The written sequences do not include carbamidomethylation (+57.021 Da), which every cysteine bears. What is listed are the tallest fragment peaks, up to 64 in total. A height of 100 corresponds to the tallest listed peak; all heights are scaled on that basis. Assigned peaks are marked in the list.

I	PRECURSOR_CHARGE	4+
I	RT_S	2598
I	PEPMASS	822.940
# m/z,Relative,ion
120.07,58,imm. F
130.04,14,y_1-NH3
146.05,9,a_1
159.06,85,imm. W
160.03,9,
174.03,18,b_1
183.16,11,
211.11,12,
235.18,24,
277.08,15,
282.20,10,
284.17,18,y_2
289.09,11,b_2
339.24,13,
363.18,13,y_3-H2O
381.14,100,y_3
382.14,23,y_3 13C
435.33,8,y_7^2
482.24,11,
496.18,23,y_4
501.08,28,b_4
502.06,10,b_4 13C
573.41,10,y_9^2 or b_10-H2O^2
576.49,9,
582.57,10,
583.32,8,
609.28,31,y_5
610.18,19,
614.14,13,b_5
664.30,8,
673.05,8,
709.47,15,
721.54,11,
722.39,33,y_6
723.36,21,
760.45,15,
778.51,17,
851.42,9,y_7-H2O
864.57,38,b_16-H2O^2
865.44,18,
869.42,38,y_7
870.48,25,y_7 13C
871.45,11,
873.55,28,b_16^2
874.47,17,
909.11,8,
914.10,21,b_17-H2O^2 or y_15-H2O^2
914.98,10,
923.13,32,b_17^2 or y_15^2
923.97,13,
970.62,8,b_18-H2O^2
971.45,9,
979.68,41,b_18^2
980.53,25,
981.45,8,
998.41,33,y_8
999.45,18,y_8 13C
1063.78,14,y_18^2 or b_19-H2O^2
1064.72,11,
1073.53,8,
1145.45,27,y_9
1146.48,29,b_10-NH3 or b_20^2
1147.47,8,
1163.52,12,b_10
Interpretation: (+42.01)-MDDPLKPKPVPLAAETVLWFEFLLDPHK (prob. 99%)
Calculated monoisotopic mass: 3287.7304 Da; Bond coverage: 15 of 27; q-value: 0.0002; Residues the ladder does not order: D3-P4, K6-V10, P11-T16, V17-L18, H27-K28

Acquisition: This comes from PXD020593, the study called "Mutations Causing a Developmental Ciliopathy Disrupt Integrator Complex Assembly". Species listed for the study: Drosophila melanogaster and Homo sapiens. The digestion used trypsin. Note that the instrument was Orbitrap Fusion. MS2 resolution: low (0.5 m/z tolerance).